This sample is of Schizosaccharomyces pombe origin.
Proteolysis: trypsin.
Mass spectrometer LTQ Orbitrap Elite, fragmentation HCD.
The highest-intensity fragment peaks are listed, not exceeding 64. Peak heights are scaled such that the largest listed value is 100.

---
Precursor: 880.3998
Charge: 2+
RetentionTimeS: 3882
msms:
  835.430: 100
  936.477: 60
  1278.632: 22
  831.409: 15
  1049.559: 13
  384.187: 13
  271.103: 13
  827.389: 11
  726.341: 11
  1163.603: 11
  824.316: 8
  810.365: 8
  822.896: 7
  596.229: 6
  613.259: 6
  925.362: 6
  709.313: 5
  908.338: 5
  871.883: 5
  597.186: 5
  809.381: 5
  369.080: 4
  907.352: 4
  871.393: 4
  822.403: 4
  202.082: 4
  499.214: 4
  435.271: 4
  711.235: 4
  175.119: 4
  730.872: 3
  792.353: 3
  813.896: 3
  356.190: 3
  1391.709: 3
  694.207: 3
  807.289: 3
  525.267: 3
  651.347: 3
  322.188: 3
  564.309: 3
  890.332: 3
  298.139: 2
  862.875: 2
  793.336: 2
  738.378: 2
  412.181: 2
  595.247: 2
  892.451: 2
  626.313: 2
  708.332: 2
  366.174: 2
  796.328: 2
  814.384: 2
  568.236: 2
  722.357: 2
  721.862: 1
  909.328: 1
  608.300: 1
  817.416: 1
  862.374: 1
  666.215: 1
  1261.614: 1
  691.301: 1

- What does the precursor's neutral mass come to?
  With 1.00728 as the proton mass, (m/z − 1.00728) × 2 = 1758.785 Da.

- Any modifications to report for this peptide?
  Yes, the peptide is modified: phosphorylation on S3.

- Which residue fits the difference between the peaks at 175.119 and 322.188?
  Observed 147.069, residue mass 147.068, matched to phenylalanine (F).

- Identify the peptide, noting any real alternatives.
  1) SNS[Phospho]IDNLTPSSELFR - good

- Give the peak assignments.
  175.119 = y1; 322.188 = y2; 435.271 = y3; 564.309 = y4; 651.347 = y5; 738.378 = y6; 835.430 = y7; 936.477 = y8; 1049.559 = y9; 1163.603 = y10; 1278.632 = y11; 1391.709 = y12; 202.082 = b2; 369.080 = b3; 597.186 = b5; 711.235 = b6; 824.316 = b7; 925.362 = b8; 817.416 = y7-H2O; 1261.614 = y11-NH3; 730.872 = y13-H3PO4 2+; 271.103 = b3-H3PO4; 384.187 = b4-H3PO4; 499.214 = b5-H3PO4; 613.259 = b6-H3PO4; 694.207 = b6-NH3; 726.341 = b7-H3PO4; 807.289 = b7-NH3; 827.389 = b8-H3PO4; 907.352 = b8-H2O; 908.338 = b8-NH3; 796.328 = a7; 831.409 = p-H3PO4 2+; 871.393 = p-H2O 2+; 871.883 = p-NH3 2+

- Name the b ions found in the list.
  b2, b3, b5, b6, b7 and b8.

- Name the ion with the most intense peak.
  m/z: 835.430 | Ion: y7 | Description: the last 7 residues (PSSELFR), charge 1+

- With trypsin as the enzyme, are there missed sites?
  There are none.

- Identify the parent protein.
  Pre-mRNA-splicing factor cwf28 (cwf28, O43031), residues 275 to 289.